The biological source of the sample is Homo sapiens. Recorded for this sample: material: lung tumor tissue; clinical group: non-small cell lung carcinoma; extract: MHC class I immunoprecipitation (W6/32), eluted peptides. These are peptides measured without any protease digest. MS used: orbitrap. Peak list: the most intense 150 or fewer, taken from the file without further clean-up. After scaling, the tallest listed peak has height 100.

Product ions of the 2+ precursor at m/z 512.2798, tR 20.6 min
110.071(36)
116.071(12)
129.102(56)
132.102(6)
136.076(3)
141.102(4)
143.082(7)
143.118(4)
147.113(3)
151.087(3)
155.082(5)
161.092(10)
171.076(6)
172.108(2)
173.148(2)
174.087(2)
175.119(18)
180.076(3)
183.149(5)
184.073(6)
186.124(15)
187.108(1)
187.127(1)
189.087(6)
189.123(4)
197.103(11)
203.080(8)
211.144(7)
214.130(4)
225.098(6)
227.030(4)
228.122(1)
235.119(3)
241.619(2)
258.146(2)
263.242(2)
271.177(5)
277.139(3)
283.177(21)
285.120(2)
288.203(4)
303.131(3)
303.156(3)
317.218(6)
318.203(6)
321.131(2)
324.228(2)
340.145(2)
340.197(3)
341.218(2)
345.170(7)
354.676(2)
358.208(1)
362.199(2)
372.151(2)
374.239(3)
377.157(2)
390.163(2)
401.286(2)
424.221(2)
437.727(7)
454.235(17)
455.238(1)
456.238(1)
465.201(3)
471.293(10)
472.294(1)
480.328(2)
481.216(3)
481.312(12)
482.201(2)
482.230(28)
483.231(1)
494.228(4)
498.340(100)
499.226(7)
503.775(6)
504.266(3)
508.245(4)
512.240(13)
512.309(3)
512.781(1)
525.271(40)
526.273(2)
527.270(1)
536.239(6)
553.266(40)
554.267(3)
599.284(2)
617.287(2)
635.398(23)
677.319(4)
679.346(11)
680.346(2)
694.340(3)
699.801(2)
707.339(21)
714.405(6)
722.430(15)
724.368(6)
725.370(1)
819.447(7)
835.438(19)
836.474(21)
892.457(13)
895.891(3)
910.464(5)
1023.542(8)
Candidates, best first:
  GRMHAPGKGL, high, 99%
Modified residues: none | Elemental formula: C43H74N16O11S | Calculated monoisotopic mass: 1022.5444 Da | Precursor mass error: +0.7 ppm | Explained intensity: 39% | Bond coverage: 8 of 9 | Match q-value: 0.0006 | Organism: Homo sapiens | Neutral mass: 1022.545 Da | Residues the ladder does not order: G1-R2
Ions assigned: 110.071: imm. H; 132.102: y1; 189.123: y2; 197.103: b2-NH3; 214.130: b2; 277.139: b5^2+; 283.177: int. PGK; 317.218: y3; 340.145: int. MHA; 340.197: y7^2+; 345.170: b3; 374.239: y4; 437.727: b9-H2O^2+; 454.235: a4; 455.238: a4 iso1; 456.238: a4 iso2; 465.201: b4-NH3; 471.293: y5; 472.294: y5 iso1; 482.230: b4; 483.231: b4 iso1; 525.271: a5; 526.273: a5 iso1; 536.239: b5-NH3; 553.266: b5; 554.267: b5 iso1; 679.346: a7; 680.346: a7 iso1; 707.339: b7; 835.438: b8; 892.457: b9
Probably mixed in: STNSHPILR (2+), giving 175.119: y1; 189.087: b2; 288.203: y2; 303.131: b3; 390.163: b4; 401.286: y3; 498.340: y4; 635.398: y5; 722.430: y6; 836.474: y7